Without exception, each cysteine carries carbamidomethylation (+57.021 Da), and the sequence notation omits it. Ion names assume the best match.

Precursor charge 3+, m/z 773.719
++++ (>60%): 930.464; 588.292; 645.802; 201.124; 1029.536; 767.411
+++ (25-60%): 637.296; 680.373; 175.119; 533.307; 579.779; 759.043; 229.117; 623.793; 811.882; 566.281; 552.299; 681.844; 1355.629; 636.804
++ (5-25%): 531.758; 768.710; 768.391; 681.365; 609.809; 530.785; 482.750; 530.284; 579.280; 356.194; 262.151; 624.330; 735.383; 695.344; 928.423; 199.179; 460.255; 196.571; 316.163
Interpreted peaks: no ion series assigned
ID: unassigned

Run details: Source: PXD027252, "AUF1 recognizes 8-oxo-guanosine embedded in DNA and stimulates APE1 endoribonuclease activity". The sample was obtained from Homo sapiens. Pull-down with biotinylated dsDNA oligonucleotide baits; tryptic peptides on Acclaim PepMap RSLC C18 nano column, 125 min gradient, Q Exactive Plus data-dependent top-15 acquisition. Enzyme used for proteolysis: trypsin. Spectra were acquired by HCD fragmentation.